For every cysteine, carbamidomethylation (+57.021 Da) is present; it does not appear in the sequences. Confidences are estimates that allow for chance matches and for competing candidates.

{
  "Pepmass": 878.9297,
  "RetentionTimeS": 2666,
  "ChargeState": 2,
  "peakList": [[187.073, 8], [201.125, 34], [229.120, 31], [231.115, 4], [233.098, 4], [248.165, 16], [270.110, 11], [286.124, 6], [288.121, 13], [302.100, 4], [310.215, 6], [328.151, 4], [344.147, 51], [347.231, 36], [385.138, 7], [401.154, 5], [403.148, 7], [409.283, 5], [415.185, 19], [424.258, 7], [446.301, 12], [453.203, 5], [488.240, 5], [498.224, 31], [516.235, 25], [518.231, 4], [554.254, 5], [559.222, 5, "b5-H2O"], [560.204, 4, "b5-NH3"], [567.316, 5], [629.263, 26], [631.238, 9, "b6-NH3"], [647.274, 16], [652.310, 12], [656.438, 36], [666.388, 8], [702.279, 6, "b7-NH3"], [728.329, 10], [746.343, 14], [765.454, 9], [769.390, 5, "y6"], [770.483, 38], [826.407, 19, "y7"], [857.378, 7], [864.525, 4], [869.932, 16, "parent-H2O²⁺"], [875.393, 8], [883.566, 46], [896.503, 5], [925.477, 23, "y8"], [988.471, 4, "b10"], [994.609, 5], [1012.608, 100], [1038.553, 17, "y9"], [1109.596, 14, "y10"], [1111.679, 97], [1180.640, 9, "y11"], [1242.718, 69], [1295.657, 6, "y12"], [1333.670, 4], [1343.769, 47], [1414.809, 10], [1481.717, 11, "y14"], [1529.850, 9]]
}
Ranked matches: {"QFGEDAAIVGGFGWFR": "90%"}
Calculated monoisotopic mass: 1755.8369 Da | Precursor error: +4.5 ppm | Explained intensity: 14% | Bonds covered: 8 of 15 | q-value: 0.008 | Taxon: Methylocapsa palsarum | Residues whose order the peaks leave open: Q1-F2, G3-E4, G11-R16

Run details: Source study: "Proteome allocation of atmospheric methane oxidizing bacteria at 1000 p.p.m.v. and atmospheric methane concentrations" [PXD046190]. Species listed for the study: Methylocystis rosea SV97 and Methylocapsa palsarum. Recorded for this sample: strain: MG08; material: cells from filter culture. Proteins were proteolysed with trypsin. Spectra were acquired by HCD fragmentation; the instrument was Orbitrap Exploris 480.